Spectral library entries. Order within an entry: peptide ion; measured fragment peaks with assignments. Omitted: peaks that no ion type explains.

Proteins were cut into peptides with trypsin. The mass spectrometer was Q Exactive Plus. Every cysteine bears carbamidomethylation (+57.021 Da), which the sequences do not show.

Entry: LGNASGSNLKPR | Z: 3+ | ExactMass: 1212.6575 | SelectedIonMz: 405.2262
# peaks
84.081/41 imm K-NH3,
86.097/1000 imm L/I,
87.056/101 imm N,
127.050/43 internal SG-H2O,
131.082/22 internal AS-CO,
141.066/30 internal AS-H2O,
143.118/117 a2,
145.061/20 internal SG,
158.093/121 y1-NH3,
159.077/25 internal AS,
171.113/180 b2,
172.072/173 internal GN,
175.119/62 y1,
186.088/76 internal NA,
243.109/68 internal GNA,
272.172/337 y2,
285.156/73 b3,
305.687/18 y5-NH3++,
314.202/29 y5++,
357.716/61 y6++,
377.223/23 y7-H2O++,
386.227/134 y7++,
399.555/19 precursor-NH3+++,
400.266/126 y3,
420.738/54 y8-H2O++,
429.743/328 y8++,
456.257/27 y9-H2O++,
465.262/188 y9++,
513.349/65 y4,
513.771/48 y10-NH3++,
522.284/99 y10++,
541.787/29 y11-H2O++,
542.282/160 y11-NH3++,
550.794/246 y11++,
610.369/18 y5-NH3,
627.394/70 y5,
701.318/17 b8,
714.424/66 y6,
754.426/22 y7-NH3,
771.447/250 y7,
841.453/17 y8-NH3,
858.479/258 y8,
929.518/59 y9
Match confidence: high, 99%